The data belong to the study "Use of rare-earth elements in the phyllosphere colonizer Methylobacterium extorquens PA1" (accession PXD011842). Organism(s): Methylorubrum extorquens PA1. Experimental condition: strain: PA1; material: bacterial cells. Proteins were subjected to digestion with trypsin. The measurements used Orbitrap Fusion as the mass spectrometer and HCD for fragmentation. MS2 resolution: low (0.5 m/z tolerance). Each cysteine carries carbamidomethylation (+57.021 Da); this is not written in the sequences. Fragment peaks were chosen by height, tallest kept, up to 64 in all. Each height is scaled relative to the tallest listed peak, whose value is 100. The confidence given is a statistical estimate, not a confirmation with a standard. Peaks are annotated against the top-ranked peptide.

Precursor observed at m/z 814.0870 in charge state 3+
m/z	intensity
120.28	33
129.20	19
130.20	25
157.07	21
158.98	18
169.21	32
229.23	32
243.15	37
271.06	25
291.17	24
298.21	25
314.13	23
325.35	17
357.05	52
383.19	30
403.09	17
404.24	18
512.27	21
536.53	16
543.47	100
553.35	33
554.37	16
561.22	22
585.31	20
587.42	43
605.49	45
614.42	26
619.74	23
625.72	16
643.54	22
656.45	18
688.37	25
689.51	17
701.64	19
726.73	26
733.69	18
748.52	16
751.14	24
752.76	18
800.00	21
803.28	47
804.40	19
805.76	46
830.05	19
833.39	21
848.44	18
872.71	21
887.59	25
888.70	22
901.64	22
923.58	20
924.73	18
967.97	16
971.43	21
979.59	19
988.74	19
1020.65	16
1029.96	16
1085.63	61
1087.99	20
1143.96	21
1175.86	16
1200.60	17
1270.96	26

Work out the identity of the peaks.
y3 +SGK = 291.17; y4 +L = 404.24; y6 +PL = 614.42; y8 +WS = 887.59; y10 +PT = 1085.63; y10++ = 543.47; y11 +D = 1200.60; b2 +VE = 229.23; b5 +QPV = 553.35; b8 +PTP = 848.44; Imm-F = 120.28; Imm-W = 158.98; b5 13C = 554.37

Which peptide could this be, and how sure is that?
VEQPVPTPSFASDPTWSPLLSGK (prob. 0.99)

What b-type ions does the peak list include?
b2, b5 and b8.

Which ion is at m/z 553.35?
m/z 553.35, ion b5, the first 5 residues (VEQPV), charge 1+.